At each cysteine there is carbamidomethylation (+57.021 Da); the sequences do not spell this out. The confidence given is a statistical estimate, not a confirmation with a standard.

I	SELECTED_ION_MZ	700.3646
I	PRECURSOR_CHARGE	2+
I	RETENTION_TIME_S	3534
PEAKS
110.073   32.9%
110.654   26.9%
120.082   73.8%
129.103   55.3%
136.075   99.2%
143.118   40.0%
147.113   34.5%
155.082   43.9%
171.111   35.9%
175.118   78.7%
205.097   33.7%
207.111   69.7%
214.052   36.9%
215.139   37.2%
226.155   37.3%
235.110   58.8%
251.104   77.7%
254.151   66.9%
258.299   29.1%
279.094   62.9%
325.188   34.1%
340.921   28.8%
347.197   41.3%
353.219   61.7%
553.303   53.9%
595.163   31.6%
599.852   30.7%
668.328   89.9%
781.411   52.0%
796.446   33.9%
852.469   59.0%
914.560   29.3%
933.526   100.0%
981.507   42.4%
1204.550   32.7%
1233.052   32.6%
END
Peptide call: FGLTEAIAAYSTR (99%)
PTMs: none
Formula: C63H98N16O20
Precursor mass error: +0.2 ppm
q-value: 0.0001
Assignments:
mz,ion
120.082,immonium F
136.075,immonium Y
175.118,y(1)
205.097,b(2)
668.328,y(6)
781.411,y(7)
852.469,y(8)
981.507,y(9)

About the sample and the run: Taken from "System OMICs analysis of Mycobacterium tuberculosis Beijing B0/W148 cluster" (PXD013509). Sample: Mycobacterium tuberculosis. Experimental condition: material: cells; medium: Middlebrook 7H9 with OADC; extract: whole-cell lysate, in-gel trypsin digest. enzyme=trypsin. Run on Q Exactive.